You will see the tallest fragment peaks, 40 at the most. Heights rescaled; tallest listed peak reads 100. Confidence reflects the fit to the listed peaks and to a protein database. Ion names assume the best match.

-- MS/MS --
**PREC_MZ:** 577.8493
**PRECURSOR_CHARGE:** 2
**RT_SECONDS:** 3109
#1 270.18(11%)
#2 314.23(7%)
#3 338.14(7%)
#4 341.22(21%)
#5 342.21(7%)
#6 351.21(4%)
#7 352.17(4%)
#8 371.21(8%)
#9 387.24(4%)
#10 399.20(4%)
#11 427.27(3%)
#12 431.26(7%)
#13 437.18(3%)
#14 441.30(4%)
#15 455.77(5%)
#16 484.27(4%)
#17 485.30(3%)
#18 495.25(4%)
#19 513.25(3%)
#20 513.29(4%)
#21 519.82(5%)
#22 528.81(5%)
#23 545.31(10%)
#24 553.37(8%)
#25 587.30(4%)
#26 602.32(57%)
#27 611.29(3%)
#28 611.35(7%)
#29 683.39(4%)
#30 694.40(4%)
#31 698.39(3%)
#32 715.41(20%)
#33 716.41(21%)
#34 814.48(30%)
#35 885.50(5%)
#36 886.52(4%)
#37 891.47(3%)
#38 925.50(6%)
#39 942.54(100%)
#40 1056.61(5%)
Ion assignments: 431.26: y4, 545.31: y5, 602.32: y6, 715.41: y7, 814.48: y8, 942.54: y10, 270.18: b3, 341.22: b4, 553.37: b6, 698.39: y7-NH3, 925.50: y10-NH3, 399.20: LGNN internal
Potential peptides:
1. VIGAVLGNNLGK | firm
Mods: none; Elemental formula: C51H91N15O15; Theoretical neutral mass: 1153.6819 Da; Precursor error: +1.9 ppm; Bond coverage: 7 of 11; Protein match: OmpA/MotB domain protein (Fjoh_0258, A5FNC8); Location: 44-55; Protein's organism: Flavobacterium johnsoniae; Observed mass: 1153.684 Da; Termini: one end was not made by the enzyme

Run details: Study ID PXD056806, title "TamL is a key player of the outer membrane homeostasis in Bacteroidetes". The sample was prepared from Flavobacterium johnsoniae. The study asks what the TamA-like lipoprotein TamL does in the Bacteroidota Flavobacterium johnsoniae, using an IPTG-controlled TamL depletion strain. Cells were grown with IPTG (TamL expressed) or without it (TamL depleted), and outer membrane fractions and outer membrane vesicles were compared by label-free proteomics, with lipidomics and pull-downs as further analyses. Sample details: medium: CYE medium. Proteins were proteolysed with trypsin. The measurements were made on timsTOF Pro.